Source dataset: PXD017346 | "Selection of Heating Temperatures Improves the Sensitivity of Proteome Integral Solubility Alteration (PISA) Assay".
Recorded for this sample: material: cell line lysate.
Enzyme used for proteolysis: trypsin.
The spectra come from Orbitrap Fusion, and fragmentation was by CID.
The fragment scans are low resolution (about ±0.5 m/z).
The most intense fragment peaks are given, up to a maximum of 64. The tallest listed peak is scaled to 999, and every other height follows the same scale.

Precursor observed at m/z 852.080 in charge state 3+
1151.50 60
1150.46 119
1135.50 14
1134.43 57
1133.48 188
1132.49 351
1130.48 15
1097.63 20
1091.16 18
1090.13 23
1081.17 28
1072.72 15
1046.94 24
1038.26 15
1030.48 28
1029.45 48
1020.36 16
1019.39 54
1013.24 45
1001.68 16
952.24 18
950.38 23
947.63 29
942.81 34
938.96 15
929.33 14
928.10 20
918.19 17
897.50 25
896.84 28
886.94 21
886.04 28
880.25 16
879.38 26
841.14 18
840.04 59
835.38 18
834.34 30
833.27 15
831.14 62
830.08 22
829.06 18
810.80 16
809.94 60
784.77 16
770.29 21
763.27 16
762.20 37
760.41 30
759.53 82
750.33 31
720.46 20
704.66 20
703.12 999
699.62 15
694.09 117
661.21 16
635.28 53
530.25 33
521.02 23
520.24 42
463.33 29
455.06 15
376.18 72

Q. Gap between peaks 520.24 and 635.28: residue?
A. The gap amounts to 115.04; the matching residue is aspartate (D) at residue mass 115.03.

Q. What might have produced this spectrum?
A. (ac)-MENLMTSSTLPPLFADEDGSK(tmt) (confident)

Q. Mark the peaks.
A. y1 376.18, y2 463.33, y3 520.24, b4 530.25, y4 635.28, y11-H2O 2+ 694.09, y11 2+ 703.12, y12 2+ 759.53, b6 762.20, b6 iso1 763.27, y13 2+ 809.94, y6 879.38, y6 iso1 880.25, y15 2+ 896.84, y16 2+ 947.63, y7 950.38, b9-H2O 1019.39, b9-H2O iso1 1020.36, b10-H2O 1132.49, b10-H2O iso1 1133.48, b10 1150.46, b10 iso1 1151.50

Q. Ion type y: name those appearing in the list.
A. y1, y2, y3, y4, y6, y7, y11, y12, y13, y15 and y16.

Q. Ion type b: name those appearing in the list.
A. b4, b6 and b10.

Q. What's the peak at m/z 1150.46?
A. Peak m/z 1150.46 -> b10: the first 10 residues (MENLMTSSTL), charge 1+.